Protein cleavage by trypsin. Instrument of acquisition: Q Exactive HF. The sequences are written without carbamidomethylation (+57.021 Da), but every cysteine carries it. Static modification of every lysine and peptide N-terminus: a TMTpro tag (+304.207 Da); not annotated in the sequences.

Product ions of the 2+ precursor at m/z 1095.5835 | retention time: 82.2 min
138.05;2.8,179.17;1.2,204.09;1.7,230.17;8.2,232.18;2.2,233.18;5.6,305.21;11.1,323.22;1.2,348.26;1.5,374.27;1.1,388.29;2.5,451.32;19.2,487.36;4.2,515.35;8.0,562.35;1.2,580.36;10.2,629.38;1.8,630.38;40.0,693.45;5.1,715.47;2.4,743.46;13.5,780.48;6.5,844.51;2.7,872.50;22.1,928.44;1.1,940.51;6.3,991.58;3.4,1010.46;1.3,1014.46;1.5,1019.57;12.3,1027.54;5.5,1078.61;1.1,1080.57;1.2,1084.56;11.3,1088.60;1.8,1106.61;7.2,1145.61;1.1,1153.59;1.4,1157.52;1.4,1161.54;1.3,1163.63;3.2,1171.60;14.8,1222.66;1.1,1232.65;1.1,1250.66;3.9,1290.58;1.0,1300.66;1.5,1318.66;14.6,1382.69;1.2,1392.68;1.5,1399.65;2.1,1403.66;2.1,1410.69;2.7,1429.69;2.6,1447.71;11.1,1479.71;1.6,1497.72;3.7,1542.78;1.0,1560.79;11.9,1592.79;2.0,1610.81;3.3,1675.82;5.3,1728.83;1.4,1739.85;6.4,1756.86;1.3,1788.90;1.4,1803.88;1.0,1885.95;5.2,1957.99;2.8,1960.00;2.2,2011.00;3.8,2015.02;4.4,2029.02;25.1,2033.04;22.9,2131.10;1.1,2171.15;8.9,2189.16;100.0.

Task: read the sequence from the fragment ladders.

The 2+ precursor ion, m/z 1095.5835, has neutral mass 2189.152 Da.

Take water plus a proton (19.018) as the start and read the y series from the C-terminus:
y1 451.32: +432.30 = K(+304.21)
y2 580.36: +129.04 = E
y3 693.45: +113.09 = L/I
y4 780.48: +87.03 = S
y5 940.51: +160.03 = C(+57.02)
y6 1027.54: +87.03 = S
y7 1084.56: +57.02 = G
y8 1171.60: +87.04 = S
y9 1318.66: +147.06 = F
y10 1447.71: +129.05 = E
y11 1560.79: +113.08 = L/I
y12 1675.82: +115.03 = D
y13 1788.90: +113.08 = L/I
The whole peptide (MH+) lies 401.26 above the last y ion, matching P with the terminal +304.21

The b-ion series, read from the N-terminus, with a start of 1.007 (one proton):
b2 515.35: +514.34 = a gap that could be L/I + P, after taking off the terminal +304.21
b3 630.38: +115.03 = D
b4 743.46: +113.08 = L/I
b5 872.50: +129.04 = E
b6 1019.57: +147.07 = F
b7 1106.61: +87.04 = S
b8 1163.63: +57.02 = G
b9 1250.66: +87.03 = S
b10 1410.69: +160.03 = C(+57.02)
b11 1497.72: +87.03 = S
b12 1610.81: +113.09 = L/I
b13 1739.85: +129.04 = E
Mass difference, last b ion to MH+ minus H2O: 432.30 = K(+304.21)

The matched peptide is PLDIEFSGSCSLEK, calculated mass 2189.154 Da. The masses do not tell L from I, so that choice is not read from the ladders.

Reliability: 99%
Ions assigned: {"305.21": "intact tag", "374.27": "a1+", "451.32": "y1+", "487.36": "a2+", "515.35": "b2+", "562.35": "y2-H2O+", "580.36": "y2+", "630.38": "b3+", "693.45": "y3+", "715.47": "a4+", "743.46": "b4+", "780.48": "y4+", "844.51": "a5+", "872.50": "b5+", "940.51": "y5+", "991.58": "a6+", "1019.57": "b6+", "1027.54": "y6+", "1078.61": "a7+", "1084.56": "y7+", "1088.60": "b7-H2O+", "1106.61": "b7+", "1145.61": "b8-H2O+", "1153.59": "y8-H2O+", "1163.63": "b8+", "1171.60": "y8+", "1222.66": "a9+", "1232.65": "b9-H2O+", "1250.66": "b9+", "1300.66": "y9-H2O+", "1318.66": "y9+", "1382.69": "a10+", "1392.68": "b10-H2O+", "1410.69": "b10+", "1429.69": "y10-H2O+", "1447.71": "y10+", "1479.71": "b11-H2O+", "1497.72": "b11+", "1542.78": "y11-H2O+", "1560.79": "y11+", "1592.79": "b12-H2O+", "1610.81": "b12+", "1675.82": "y12+", "1739.85": "b13+", "1788.90": "y13+"}